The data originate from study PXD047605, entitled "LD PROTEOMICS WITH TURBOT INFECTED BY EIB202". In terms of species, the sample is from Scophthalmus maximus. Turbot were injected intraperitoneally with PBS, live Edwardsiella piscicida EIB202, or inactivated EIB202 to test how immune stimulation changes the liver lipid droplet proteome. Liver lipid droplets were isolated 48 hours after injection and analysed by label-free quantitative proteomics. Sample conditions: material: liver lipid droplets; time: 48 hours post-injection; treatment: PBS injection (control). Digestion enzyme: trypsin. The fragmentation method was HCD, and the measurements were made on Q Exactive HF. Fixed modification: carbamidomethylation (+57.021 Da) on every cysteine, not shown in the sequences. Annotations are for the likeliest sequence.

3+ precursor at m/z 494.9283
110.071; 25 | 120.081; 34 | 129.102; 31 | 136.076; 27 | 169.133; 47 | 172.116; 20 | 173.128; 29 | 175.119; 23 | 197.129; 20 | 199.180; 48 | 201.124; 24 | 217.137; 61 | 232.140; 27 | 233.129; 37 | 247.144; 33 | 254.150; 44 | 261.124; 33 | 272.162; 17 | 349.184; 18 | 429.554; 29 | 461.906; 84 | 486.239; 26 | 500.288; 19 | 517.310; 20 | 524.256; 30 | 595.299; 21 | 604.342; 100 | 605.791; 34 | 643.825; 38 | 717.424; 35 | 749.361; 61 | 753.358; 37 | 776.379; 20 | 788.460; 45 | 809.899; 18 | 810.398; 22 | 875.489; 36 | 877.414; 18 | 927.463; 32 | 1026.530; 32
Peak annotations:
  175.119 y1 +R
  349.184 y3 +SS
  486.239 y4 +H
  927.463 y8
  1026.530 y9 +V
  595.299 y10++ +Y
  643.825 y11++ +P
  429.554 y11+++
  461.906 y12+++ +P
  197.129 b2 +VP
  169.133 a2
  110.071 imm H
  136.076 imm Y
Match: VPPYVDLNVHSSR (prob. 0.99)
PTMs: none | Molecular formula: C66H103N19O20 | Precursor mass error: +0.3 ppm | Explained intensity: 31% | Bonds covered: 8 of 12 | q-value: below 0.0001 | Measured neutral mass: 1481.763 Da
Probably co-isolated: LSALSASLAR, 2+, precursor 494.79. Ions: b2 201.124, b3 272.162, y5 517.310, y6 604.342, y7 717.424, y8 788.460, y9 875.489